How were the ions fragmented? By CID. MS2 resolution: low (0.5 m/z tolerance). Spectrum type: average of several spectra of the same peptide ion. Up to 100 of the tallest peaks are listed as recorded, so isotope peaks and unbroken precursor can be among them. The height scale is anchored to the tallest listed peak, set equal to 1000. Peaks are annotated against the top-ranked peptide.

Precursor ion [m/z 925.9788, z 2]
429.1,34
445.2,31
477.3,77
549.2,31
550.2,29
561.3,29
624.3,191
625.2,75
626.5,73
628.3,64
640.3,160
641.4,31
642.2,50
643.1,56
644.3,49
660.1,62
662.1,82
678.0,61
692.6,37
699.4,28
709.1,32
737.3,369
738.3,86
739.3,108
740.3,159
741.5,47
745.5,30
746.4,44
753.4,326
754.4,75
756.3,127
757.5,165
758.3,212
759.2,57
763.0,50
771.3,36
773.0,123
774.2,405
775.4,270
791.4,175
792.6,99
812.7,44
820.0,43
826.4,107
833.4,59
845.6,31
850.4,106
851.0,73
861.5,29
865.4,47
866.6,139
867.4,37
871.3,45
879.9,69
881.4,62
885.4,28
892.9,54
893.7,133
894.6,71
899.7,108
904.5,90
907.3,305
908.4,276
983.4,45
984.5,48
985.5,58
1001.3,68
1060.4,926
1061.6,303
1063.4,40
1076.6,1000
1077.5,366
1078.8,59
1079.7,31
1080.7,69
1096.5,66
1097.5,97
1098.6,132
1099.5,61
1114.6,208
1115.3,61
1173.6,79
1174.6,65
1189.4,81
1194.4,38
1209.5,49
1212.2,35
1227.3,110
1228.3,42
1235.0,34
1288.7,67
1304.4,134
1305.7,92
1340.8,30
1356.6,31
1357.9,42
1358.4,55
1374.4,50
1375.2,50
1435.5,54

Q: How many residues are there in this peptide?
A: It has 16 residues.

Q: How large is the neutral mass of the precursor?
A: A neutral mass of 1849.943 Da follows from (m/z − 1.00728) × 2.

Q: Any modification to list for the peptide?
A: Reportable modification: yes; oxidation on M5.

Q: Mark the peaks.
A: y4 at 477.3; y5 +F at 624.3; y6 +L at 737.3; y7 +I at 850.4; y9 +PL at 1060.4; y10 +I at 1173.6; y11 +D at 1288.7; b7 at 791.4; b10 +PLI at 1114.6; y7-17 at 833.4; b7-17 at 774.2; b8-17 at 871.3; b9-18 at 983.4; b9-17 at 984.5; b10-18 at 1096.5; b10-17 at 1097.5; b12-18 at 1356.6; y5 M+1 at 625.2; y6 M+1 at 738.3; b7 M+1 at 792.6; y9 M+1 at 1061.6; y10 M+1 at 1174.6

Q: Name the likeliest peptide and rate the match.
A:
- ITNSM(+15.99)DIPLILFNMGR [99%]

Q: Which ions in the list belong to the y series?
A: y4, y5, y6, y7, y9, y10 and y11.

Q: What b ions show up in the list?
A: b7 and b10.